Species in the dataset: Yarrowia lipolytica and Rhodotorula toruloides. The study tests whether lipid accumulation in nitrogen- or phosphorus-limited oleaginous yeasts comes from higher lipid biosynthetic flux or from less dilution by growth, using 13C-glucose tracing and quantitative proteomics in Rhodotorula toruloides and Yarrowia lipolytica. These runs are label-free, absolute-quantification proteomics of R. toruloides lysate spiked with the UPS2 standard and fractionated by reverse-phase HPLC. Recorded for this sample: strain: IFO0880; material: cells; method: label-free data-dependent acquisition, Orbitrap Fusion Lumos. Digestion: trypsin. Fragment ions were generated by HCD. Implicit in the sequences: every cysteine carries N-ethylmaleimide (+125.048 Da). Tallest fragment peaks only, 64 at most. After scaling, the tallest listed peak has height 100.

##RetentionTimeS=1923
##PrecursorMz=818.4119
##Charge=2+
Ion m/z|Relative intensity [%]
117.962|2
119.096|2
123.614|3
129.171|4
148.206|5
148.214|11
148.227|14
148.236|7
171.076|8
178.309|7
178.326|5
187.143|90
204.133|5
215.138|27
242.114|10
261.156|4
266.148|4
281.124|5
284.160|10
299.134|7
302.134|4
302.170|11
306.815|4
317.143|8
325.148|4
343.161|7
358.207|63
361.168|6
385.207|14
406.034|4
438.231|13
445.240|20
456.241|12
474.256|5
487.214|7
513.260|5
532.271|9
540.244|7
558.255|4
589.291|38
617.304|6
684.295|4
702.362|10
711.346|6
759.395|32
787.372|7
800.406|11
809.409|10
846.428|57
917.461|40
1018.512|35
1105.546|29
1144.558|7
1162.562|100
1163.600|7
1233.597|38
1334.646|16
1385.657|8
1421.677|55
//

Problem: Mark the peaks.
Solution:
y2 +GK 204.133
y3 +G 261.156
y4 +P 358.207
y5 +S 445.240
y6 +S 532.271
y7 +G 589.291
y9 +GL 759.395
y10 +S 846.428
y11 +A 917.461
y12 +T 1018.512
y13 +S 1105.546
y14 +G 1162.562
y15 +A 1233.597
y15++ 617.304
y16 +T 1334.646
y17 +S 1421.677
y17++ 711.346
b2 +TI 215.138
b3 +S 302.170
b5 +TA 474.256
y14-H2O 1144.558
b3-H2O 284.160
b4-H2O 385.207
b5-H2O 456.241
b6-H2O 513.260
a2 187.143
precursor-H2O++ 809.409
internal SPG 242.114
internal SPGG 299.134
internal STAG 317.143

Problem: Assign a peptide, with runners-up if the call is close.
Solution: TISTAGSTASGLGSSPGGK
Assignment confidence: 99%

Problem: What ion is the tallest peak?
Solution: That peak, m/z 1162.562, is y14: the last 14 residues (GSTASGLGSSPGGK), charge 1+.